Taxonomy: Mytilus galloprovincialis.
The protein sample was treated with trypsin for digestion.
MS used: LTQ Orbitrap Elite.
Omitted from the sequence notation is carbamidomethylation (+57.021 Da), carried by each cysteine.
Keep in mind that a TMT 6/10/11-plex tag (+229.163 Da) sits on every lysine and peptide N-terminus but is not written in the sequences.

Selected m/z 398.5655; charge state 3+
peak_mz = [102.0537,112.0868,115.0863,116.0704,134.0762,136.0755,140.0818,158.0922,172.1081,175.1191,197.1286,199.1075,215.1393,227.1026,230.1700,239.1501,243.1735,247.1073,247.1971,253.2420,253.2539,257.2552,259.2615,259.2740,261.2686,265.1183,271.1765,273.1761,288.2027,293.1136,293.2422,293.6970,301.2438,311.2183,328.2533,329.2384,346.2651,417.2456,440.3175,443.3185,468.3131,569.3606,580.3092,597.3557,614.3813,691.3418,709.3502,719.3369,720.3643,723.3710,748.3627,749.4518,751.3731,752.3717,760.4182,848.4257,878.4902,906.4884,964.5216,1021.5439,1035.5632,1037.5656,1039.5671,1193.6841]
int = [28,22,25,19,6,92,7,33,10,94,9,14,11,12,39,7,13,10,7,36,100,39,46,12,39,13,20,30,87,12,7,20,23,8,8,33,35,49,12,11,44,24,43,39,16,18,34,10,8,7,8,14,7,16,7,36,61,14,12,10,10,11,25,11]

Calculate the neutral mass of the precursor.
The m/z less the proton mass (1.00728), all multiplied by 3, is 1192.675 Da.

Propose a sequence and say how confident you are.
1. VREYELR (near certain, 99%)

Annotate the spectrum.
{"175.1191": "y(1)", "288.2027": "y(2)", "417.2456": "y(3)", "580.3092": "y(4)", "709.3502": "y(5)", "329.2384": "b(1)", "243.1735": "b(2)^2", "614.3813": "b(3)", "906.4884": "b(5)", "158.0922": "y(1)-NH3", "271.1765": "y(2)-NH3", "691.3418": "y(5)-H2O", "848.4257": "y(6)-NH3", "468.3131": "b(2)-NH3", "597.3557": "b(3)-NH3", "760.4182": "b(4)-NH3", "301.2438": "a(1)", "878.4902": "a(5)", "1193.6841": "parent", "265.1183": "internal EY-CO", "293.1136": "internal EY", "102.0537": "imm(E)", "112.0868": "imm(R-NH3)", "136.0755": "imm(Y)", "230.1700": "cleaved tag"}

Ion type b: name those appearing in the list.
b1, b2, b3 and b5.

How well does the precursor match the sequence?
The m/z should be 398.5662 in theory, so the error is -1.7 ppm.